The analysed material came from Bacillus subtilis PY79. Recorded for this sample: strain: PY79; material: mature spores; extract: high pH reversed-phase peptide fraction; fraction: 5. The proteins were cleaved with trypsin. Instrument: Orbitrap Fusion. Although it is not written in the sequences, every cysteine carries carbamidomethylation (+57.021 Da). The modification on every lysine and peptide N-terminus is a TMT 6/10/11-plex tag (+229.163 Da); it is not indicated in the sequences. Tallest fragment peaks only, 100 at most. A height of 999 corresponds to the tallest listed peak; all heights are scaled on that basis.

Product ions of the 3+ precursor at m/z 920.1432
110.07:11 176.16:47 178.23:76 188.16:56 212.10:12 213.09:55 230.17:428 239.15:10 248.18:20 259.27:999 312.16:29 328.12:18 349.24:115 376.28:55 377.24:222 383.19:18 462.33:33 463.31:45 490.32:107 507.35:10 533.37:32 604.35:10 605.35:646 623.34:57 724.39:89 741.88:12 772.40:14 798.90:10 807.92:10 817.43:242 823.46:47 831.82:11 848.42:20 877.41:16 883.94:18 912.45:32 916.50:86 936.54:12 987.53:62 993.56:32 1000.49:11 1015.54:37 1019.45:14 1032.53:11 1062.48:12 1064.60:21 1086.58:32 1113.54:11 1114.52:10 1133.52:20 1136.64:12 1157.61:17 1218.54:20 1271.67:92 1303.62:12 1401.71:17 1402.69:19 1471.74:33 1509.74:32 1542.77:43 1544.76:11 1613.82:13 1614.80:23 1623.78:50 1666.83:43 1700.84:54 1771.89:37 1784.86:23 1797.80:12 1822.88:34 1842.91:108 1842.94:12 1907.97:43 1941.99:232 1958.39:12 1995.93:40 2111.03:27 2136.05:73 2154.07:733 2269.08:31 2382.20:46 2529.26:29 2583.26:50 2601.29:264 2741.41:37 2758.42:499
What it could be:
1) FLDPDVAASAAAENAAGLVTCSK + a sodium ion in place of a proton (+21.982 Da) (site open) (good)
Neutral mass: 2757.408 Da
What each peak is:
2154.07  y20
605.35  b3
2758.42  precursor
230.17  intact tag
817.43  b5
1941.99  y18
377.24  b1
349.24  a1
1842.91  y17
490.32  b2
724.39  y4
916.50  b6
987.53  b7
623.34  y3
376.28  y1
213.09  int DP
1700.84  y15
1623.78  b14
823.46  y5
2382.20  y22
463.31  y2
1771.89  y16
1822.88  b17
1471.74  y12
462.33  a2
993.56  y7
1509.74  b13
312.16  int PDV
1064.60  y8
383.19  int PDVA
328.12  int DPD
1613.82  y14
936.54  y6
798.90  y14-NH3++